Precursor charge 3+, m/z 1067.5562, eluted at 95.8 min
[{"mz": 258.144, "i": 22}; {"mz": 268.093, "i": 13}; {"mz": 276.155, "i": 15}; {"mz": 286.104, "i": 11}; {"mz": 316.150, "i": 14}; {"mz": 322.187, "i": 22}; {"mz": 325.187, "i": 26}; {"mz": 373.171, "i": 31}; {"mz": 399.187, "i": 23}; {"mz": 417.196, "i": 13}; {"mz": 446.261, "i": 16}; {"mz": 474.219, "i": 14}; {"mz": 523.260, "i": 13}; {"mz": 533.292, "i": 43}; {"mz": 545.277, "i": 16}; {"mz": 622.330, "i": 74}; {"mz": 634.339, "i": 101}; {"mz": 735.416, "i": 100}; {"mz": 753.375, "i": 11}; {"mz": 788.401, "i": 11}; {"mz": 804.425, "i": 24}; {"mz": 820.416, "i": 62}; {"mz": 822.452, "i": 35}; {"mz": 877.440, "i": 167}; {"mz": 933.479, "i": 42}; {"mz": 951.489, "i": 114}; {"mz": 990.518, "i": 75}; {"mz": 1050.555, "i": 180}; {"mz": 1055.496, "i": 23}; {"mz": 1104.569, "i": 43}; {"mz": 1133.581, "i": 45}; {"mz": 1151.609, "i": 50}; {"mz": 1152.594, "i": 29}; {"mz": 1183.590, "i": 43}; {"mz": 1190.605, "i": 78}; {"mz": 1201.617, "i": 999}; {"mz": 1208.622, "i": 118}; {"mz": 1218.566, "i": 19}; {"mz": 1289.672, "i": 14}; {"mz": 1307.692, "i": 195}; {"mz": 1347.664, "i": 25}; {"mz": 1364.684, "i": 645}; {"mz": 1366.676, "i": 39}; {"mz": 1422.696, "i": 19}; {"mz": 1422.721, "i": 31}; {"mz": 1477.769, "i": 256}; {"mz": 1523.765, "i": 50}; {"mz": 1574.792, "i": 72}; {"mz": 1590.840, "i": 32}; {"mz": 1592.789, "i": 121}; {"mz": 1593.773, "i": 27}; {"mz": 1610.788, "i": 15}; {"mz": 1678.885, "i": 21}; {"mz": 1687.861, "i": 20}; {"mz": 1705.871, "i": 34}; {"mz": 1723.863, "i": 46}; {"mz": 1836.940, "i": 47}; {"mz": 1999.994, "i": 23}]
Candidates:
- AHLSNVLSEVTGVDTSLIYPNLGWTSGLEK, 99%
PTMs: none
Backbone bonds with an ion: 24 of 29
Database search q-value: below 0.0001
From protein: arginine--tRNA ligase (SMACR_08028, A0A8S8ZRE2)
Observed mass: 3199.647 Da
Residues whose order the peaks leave open: A1-L3, S4-N5, G27-L28, E29-K30
Interpreted peaks:
[{"mz": 258.144, "i": 22} "y2-H2O"; {"mz": 268.093, "i": 13} "unknown"; {"mz": 276.155, "i": 15} "y2"; {"mz": 286.104, "i": 11} "unknown"; {"mz": 316.150, "i": 14} "internal SEV"; {"mz": 322.187, "i": 22} "b3"; {"mz": 325.187, "i": 26} "internal PNL"; {"mz": 373.171, "i": 31} "internal TGVD"; {"mz": 399.187, "i": 23} "unknown"; {"mz": 417.196, "i": 13} "internal SEVT"; {"mz": 446.261, "i": 16} "y4"; {"mz": 474.219, "i": 14} "unknown"; {"mz": 523.260, "i": 13} "b5"; {"mz": 533.292, "i": 43} "y5"; {"mz": 545.277, "i": 16} "unknown"; {"mz": 622.330, "i": 74} "b6"; {"mz": 634.339, "i": 101} "y6"; {"mz": 735.416, "i": 100} "b7"; {"mz": 753.375, "i": 11} "b15-H2O 2+"; {"mz": 788.401, "i": 11} "unknown"; {"mz": 804.425, "i": 24} "b8-H2O"; {"mz": 820.416, "i": 62} "y7"; {"mz": 822.452, "i": 35} "b8"; {"mz": 877.440, "i": 167} "y8"; {"mz": 933.479, "i": 42} "b9-H2O"; {"mz": 951.489, "i": 114} "b9"; {"mz": 990.518, "i": 75} "y9"; {"mz": 1050.555, "i": 180} "b10"; {"mz": 1055.496, "i": 23} "unknown"; {"mz": 1104.569, "i": 43} "y10"; {"mz": 1133.581, "i": 45} "b11-H2O"; {"mz": 1151.609, "i": 50} "b11"; {"mz": 1152.594, "i": 29} "unknown"; {"mz": 1183.590, "i": 43} "unknown"; {"mz": 1190.605, "i": 78} "b12-H2O"; {"mz": 1201.617, "i": 999} "y11"; {"mz": 1208.622, "i": 118} "b12"; {"mz": 1218.566, "i": 19} "unknown"; {"mz": 1289.672, "i": 14} "b13-H2O"; {"mz": 1307.692, "i": 195} "b13"; {"mz": 1347.664, "i": 25} "y12-NH3"; {"mz": 1364.684, "i": 645} "y12"; {"mz": 1366.676, "i": 39} "unknown"; {"mz": 1422.696, "i": 19} "unknown"; {"mz": 1422.721, "i": 31} "b14"; {"mz": 1477.769, "i": 256} "y13"; {"mz": 1523.765, "i": 50} "b15"; {"mz": 1574.792, "i": 72} "unknown"; {"mz": 1590.840, "i": 32} "y14"; {"mz": 1592.789, "i": 121} "b16-H2O"; {"mz": 1593.773, "i": 27} "b16-NH3"; {"mz": 1610.788, "i": 15} "b16"; {"mz": 1678.885, "i": 21} "unknown"; {"mz": 1687.861, "i": 20} "unknown"; {"mz": 1705.871, "i": 34} "b17-H2O"; {"mz": 1723.863, "i": 46} "b17"; {"mz": 1836.940, "i": 47} "unknown"; {"mz": 1999.994, "i": 23} "unknown"]

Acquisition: Organism(s): Sordaria macrospora. Sample details: strain: R19027 (wild type); genotype: wild type; genome: PRJNA391581; material: mycelium; time: 7 days; medium: BMM liquid medium; method: trypsin digestion, pH 8. Protease: trypsin.